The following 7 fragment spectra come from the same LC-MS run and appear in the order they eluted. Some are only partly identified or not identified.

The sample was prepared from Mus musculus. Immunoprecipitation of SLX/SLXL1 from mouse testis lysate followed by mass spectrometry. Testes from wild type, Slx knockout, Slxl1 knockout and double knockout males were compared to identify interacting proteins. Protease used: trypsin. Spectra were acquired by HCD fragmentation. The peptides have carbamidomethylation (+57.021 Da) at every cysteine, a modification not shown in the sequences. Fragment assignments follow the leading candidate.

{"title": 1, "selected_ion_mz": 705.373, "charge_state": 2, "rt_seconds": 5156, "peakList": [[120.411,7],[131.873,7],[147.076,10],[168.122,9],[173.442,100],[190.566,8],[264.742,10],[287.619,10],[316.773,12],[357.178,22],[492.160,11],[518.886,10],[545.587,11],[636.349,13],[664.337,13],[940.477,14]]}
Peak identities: y1 147.08, b3 357.18, y9 940.48
Sequence: IQDLIQGHLSASQ
Estimated confidence: 65%

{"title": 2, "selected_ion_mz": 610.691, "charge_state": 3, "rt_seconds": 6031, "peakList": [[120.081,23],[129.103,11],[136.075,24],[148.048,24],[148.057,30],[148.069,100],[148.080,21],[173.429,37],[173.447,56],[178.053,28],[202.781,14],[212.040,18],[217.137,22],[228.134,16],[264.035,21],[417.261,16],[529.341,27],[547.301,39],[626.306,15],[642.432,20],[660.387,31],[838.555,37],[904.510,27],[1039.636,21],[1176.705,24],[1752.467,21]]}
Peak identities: b2 228.13, y4 529.34, y5 642.43, y7 838.56, y9 1039.64, y10 1176.71
Sequence: INEILAHNSPVLIIQR
Estimated confidence: 90%
Calculated monoisotopic mass: 1829.0523 Da; Explained intensity: 20%; Order taken from the database: I1-N2, E3-A6, N8-S9, P10-V11, I13-R16

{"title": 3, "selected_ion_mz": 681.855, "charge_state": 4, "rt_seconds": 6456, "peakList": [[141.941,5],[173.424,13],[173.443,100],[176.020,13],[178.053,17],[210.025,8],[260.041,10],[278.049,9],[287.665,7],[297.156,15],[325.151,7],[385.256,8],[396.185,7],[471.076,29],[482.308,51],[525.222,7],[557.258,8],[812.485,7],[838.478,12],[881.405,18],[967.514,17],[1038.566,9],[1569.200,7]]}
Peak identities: no ion series assigned
Sequence: not identified

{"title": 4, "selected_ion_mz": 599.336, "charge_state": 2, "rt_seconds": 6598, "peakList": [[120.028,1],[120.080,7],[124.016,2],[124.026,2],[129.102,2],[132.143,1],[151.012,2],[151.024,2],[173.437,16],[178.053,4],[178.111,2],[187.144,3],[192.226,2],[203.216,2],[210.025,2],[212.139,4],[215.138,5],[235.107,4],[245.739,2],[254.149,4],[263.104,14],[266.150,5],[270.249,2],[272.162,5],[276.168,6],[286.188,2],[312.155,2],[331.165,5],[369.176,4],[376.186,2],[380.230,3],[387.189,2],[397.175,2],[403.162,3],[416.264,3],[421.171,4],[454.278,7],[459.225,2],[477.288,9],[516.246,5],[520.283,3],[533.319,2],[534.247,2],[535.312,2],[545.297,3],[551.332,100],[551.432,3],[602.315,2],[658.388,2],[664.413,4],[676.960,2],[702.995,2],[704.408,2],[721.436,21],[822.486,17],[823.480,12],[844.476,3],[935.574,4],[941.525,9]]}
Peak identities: no ion series assigned
Sequence: none found

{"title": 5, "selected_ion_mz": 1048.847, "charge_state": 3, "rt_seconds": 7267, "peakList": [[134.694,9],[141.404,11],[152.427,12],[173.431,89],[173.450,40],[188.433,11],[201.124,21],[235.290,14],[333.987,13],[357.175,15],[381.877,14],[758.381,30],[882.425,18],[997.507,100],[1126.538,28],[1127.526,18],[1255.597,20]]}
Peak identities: a2 201.12, b3 357.18, y7 758.38, y10 997.51, y11 1126.54, y12 1255.60
Sequence: DIQPPACLSQQENPVIVEEPAAGPQVSDR
Estimated confidence: 60%

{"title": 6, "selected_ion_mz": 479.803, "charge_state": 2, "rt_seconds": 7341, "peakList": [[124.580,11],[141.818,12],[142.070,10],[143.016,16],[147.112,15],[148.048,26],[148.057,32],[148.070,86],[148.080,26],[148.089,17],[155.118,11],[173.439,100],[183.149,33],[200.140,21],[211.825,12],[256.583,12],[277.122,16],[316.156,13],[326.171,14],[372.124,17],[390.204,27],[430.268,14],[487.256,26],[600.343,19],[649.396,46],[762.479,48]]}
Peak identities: y1 147.11, b3 390.20, b4 487.26, b5 600.34
Sequence: LFEPLVIK
Estimated confidence: 40%

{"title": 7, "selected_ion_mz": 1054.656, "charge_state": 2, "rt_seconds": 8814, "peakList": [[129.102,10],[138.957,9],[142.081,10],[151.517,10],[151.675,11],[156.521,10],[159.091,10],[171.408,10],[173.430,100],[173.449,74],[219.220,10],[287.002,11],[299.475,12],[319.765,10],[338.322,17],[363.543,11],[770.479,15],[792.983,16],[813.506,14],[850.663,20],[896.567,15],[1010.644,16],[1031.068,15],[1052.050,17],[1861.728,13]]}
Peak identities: no ion series assigned
Sequence: no peptide assigned